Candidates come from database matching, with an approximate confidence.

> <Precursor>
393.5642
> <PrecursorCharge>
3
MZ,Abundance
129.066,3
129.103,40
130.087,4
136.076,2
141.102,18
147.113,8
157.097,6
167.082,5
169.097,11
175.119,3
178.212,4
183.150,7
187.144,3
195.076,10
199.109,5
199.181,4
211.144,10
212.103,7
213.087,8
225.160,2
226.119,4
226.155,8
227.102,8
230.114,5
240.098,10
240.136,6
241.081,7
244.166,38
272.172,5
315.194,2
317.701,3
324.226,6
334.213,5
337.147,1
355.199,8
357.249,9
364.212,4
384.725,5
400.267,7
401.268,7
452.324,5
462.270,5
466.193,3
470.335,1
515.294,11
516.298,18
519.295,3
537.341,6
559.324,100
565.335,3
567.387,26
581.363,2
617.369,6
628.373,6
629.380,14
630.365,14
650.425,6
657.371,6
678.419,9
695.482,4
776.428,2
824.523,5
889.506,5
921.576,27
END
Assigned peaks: 147.11 = y1; 244.17 = y2; 357.25 = y3; 470.34 = y4; 567.39 = y5; 695.48 = y6; 824.52 = y7; 921.58 = y8; 129.10 = y1-H2O; 130.09 = y1-NH3; 226.16 = y2-H2O; 452.32 = y4-H2O; 240.10 = b2-H2O; 241.08 = b2-NH3; 337.15 = b3-H2O; 466.19 = b4-H2O; 230.11 = a2; 324.23 = internal PIL; 355.20 = internal PEK; 565.34 = internal PEKPI; 678.42 = internal PEKPIL
Peptide matches:
1. QEPEKPILPK (prob. 0.99)
Modifications: none; Elemental formula: C54H91N13O16; Calculated mass: 1177.6707 Da; Precursor mass error: +0.1 ppm; Bond coverage: 8 of 9; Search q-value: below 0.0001

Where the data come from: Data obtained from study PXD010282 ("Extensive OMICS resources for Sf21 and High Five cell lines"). Organisms in this study: Spodoptera frugiperda and Trichoplusia ni. Experimental condition: strain: High Five; material: cells; extract: tryptic peptides, high pH reversed-phase prefractionated; method: MaxQuant Andromeda peak list, HCD FTMS. Enzyme: trypsin. Fragment m/z values are singly charged equivalents where a charge could be assigned, and as recorded otherwise.